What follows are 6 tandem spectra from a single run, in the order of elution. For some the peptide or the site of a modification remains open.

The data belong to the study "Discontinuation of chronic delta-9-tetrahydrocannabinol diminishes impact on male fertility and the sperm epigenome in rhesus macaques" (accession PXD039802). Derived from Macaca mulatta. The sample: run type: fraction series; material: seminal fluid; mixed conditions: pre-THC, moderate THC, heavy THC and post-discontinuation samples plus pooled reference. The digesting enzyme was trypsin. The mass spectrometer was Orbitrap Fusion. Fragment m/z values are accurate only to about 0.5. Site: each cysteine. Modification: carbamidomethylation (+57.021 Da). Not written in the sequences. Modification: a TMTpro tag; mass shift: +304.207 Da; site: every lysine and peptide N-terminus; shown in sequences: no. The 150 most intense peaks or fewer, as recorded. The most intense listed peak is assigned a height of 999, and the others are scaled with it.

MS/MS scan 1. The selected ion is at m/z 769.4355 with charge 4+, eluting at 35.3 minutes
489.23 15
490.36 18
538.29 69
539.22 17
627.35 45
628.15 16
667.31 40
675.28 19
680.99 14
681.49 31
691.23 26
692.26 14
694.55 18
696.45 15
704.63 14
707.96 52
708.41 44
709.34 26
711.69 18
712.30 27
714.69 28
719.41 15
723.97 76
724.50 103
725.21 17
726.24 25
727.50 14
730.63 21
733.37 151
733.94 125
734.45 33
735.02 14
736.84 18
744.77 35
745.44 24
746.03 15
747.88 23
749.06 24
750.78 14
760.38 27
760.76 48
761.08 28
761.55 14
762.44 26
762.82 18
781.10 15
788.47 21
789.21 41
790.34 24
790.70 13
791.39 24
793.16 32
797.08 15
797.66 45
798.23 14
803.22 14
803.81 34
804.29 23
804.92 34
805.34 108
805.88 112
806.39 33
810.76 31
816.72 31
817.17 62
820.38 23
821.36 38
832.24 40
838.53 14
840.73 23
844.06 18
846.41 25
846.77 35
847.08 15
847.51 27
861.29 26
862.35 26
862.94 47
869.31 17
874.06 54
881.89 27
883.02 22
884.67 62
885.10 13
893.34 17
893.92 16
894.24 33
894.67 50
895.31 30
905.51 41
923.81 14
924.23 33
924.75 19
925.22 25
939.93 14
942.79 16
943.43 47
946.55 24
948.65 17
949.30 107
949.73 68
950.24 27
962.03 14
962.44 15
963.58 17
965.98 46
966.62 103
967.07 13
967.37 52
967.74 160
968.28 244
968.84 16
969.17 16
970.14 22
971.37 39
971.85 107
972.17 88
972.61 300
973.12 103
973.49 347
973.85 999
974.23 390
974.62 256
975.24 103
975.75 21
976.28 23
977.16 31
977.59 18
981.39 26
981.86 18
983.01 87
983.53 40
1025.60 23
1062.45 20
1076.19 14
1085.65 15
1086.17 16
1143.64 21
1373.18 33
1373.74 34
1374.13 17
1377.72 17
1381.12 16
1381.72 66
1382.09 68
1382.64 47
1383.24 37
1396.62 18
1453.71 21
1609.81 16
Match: GQHYSGQKDKQHTESK
ID confidence: more likely than not, 80%
Alternatives: other [less likely, 20%]
Labelled peaks: y2 = 538.29; y2 13C = 539.22; b3 = 627.35; y3 = 667.31; b11(3+) or y7-H2O(2+) = 724.50; y7(2+) or y11(3+) = 733.37; b9(2+) = 805.88; y5 = 905.51

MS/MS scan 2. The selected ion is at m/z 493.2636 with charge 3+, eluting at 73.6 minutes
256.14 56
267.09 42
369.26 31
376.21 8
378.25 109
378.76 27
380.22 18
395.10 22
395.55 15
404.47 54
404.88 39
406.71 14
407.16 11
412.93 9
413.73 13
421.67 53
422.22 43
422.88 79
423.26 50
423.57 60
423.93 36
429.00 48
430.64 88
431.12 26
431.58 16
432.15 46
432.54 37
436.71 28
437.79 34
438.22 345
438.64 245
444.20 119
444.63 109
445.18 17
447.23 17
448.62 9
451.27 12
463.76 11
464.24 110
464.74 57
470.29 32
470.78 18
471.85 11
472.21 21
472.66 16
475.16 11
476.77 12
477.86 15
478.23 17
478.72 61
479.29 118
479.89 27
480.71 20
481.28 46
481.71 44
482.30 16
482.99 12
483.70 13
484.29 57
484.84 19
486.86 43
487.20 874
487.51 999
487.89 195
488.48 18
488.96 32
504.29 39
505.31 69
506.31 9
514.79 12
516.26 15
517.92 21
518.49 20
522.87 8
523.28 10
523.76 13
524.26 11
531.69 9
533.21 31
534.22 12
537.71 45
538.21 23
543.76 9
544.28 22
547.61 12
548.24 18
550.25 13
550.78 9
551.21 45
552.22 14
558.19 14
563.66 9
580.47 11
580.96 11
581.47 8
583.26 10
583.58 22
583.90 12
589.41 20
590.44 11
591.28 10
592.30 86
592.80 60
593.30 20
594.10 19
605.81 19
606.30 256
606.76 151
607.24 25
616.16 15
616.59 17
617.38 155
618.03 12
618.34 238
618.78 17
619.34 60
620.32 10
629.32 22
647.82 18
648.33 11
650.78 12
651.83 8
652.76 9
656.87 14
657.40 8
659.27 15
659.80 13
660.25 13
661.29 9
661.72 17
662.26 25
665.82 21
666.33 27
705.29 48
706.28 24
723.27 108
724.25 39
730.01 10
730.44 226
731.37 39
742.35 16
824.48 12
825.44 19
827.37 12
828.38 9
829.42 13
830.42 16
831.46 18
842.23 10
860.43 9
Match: TVIHMGSGESR
ID confidence: more likely than not, 80%
Alternatives: other [less likely, 20%]
Labelled peaks: a1 or b4(2+) = 378.25; y8(2+) = 430.64; b5(2+) = 444.20; b2 = 505.31; b2 13C = 506.31; y6 = 592.30; b3 = 618.34; y7 = 723.27; y7 13C = 724.25

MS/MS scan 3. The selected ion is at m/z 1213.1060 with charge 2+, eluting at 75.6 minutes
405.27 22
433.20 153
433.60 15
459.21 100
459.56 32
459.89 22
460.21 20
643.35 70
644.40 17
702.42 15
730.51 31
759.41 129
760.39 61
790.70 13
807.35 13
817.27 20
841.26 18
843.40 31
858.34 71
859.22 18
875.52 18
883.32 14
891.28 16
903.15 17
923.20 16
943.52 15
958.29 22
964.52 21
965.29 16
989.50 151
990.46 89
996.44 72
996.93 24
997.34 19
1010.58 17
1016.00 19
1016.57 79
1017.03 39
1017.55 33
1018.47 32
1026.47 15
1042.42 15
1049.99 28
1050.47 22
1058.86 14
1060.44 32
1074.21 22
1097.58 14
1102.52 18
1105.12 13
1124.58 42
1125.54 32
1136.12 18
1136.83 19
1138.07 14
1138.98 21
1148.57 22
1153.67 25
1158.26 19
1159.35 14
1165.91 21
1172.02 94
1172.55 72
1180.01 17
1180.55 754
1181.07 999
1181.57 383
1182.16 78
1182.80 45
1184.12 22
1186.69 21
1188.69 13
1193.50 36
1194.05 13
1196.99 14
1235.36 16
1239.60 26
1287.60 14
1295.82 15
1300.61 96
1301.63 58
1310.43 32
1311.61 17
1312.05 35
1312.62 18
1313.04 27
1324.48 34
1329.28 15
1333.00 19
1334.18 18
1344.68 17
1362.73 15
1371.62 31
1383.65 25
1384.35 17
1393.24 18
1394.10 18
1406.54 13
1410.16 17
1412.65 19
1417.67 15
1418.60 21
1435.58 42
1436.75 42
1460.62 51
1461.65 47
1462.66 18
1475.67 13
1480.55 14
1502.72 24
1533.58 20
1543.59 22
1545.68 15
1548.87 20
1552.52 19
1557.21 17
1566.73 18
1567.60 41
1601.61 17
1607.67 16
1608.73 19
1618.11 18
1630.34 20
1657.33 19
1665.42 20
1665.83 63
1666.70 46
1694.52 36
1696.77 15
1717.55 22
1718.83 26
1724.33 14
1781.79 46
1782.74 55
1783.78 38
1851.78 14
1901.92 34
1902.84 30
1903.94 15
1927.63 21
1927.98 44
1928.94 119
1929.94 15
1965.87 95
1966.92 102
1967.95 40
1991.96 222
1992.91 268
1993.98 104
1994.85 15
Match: not identified

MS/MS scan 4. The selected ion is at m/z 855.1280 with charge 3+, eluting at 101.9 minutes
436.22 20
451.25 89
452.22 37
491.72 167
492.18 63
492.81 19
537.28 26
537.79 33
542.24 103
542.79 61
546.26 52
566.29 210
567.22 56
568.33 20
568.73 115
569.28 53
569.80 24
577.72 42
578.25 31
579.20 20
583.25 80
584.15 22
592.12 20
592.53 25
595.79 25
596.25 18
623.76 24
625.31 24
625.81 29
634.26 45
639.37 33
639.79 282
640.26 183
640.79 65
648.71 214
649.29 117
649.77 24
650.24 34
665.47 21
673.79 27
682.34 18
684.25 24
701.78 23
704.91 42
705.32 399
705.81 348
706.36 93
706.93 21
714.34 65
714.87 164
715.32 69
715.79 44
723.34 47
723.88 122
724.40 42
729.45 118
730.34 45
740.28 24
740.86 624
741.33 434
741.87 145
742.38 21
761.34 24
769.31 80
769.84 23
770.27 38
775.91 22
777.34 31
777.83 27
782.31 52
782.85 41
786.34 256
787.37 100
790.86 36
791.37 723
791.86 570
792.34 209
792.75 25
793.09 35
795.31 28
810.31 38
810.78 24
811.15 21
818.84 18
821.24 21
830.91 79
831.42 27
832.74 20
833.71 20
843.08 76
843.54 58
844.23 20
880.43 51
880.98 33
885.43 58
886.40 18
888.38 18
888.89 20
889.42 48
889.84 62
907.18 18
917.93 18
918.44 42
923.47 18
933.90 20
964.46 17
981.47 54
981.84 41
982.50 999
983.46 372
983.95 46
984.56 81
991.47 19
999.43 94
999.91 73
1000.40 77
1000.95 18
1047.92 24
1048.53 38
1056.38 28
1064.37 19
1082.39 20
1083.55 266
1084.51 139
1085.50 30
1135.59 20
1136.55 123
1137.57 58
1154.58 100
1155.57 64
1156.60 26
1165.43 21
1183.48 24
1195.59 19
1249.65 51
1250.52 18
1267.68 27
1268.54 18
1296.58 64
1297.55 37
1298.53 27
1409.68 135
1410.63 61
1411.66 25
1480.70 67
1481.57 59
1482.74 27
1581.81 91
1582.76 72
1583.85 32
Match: no peptide assigned

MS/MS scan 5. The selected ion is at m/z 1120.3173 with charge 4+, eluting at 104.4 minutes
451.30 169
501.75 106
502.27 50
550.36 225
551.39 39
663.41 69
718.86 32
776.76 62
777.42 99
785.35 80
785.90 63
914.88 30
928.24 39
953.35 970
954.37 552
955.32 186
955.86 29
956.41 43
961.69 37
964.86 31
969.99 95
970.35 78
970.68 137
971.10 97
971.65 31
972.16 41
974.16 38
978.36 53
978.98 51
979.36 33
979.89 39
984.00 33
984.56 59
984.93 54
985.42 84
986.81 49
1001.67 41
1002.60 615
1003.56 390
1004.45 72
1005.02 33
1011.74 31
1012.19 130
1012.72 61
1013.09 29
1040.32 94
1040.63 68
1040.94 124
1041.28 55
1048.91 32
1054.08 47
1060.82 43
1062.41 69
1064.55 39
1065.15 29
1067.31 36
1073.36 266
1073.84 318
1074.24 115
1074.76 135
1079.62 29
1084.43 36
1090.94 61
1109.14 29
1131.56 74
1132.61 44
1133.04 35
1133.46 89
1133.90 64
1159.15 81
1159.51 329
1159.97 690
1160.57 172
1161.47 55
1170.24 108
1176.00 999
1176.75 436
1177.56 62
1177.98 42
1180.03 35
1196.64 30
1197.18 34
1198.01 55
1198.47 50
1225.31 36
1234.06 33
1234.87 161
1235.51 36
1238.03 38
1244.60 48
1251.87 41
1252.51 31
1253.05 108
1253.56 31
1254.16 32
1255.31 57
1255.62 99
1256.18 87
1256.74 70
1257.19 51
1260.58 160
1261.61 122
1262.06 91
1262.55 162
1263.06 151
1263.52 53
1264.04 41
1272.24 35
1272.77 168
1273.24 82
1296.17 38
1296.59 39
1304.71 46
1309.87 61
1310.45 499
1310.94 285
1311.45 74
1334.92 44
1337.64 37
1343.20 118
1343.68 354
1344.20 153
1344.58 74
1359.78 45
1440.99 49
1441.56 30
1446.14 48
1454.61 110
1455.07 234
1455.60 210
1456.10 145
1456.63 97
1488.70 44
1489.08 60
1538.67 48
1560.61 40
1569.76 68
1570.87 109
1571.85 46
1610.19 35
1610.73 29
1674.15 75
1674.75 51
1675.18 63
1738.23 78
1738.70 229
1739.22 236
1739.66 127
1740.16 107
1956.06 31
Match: no reliable match

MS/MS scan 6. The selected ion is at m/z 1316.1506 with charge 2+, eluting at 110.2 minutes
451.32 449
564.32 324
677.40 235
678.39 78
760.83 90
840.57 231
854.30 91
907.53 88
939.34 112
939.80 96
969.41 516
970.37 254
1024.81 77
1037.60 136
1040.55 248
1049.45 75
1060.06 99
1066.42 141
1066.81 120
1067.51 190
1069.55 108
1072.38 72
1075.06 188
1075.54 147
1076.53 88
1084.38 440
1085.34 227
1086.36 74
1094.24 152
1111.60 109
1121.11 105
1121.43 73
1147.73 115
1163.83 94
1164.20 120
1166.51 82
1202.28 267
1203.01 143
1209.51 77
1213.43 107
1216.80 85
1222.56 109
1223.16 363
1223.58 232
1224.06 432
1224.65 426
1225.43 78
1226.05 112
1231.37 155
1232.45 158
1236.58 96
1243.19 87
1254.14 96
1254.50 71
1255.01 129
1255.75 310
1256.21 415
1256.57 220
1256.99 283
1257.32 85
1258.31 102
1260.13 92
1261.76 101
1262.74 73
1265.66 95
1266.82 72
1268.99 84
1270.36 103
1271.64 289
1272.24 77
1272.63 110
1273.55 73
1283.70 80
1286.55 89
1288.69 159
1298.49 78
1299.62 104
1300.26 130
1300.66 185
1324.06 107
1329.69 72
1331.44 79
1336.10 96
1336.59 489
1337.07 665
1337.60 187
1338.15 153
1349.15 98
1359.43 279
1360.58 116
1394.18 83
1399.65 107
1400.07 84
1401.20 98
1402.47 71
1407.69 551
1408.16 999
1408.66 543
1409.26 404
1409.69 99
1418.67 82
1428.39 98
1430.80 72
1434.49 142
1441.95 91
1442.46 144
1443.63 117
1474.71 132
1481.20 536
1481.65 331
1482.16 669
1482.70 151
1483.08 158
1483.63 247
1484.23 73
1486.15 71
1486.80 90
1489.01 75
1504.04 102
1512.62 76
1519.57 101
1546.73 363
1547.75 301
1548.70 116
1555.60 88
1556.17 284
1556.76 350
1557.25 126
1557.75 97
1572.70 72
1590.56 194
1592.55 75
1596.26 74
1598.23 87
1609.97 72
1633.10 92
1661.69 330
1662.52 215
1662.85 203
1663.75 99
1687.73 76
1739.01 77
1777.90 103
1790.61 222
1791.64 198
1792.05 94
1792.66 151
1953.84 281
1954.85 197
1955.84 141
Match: unassigned